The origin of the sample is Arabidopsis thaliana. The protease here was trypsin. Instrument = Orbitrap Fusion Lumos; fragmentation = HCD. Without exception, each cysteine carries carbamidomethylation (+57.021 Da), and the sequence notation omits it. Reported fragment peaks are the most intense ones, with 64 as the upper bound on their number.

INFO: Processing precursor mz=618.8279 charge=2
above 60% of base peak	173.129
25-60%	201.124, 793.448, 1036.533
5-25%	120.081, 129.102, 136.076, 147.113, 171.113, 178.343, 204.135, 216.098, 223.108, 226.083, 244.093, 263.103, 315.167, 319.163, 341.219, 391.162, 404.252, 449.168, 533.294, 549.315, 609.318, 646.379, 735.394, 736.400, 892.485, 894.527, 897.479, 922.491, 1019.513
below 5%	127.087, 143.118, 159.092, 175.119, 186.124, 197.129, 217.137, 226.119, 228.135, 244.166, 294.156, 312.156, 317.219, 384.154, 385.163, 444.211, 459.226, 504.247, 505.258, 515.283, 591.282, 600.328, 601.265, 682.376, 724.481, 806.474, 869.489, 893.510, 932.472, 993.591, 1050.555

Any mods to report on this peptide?
Modifications to report: none.

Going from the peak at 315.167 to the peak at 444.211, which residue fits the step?
The peaks are 129.044 apart, matching glutamate (E) with residue mass 129.043.

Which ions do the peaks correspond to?
173.129 (a2), 1036.533 (y9), 793.448 (y7), 201.124 (b2), 646.379 (y6), 204.135 (y2), 533.294 (y5), 244.093 (int. NE), 120.081 (Imm-F), 404.252 (y4), 922.491 (y8), 391.162 (int. NEF), 1019.513 (y9-NH3), 129.102 (y1-H2O), 315.167 (b3), 216.098 (int. NE-CO), 171.113 (int. LG), 147.113 (y1), 226.083 (int. NE-H2O), 317.219 (y3), 143.118 (int. LG-CO), 504.247 (int. INEF), 444.211 (b4), 591.282 (b5), 186.124 (y2-H2O), 515.283 (y5-H2O), 228.135 (int. IN)

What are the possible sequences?
SINEFIESLGK
Est. probability: 99%

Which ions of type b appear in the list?
b2, b3, b4 and b5.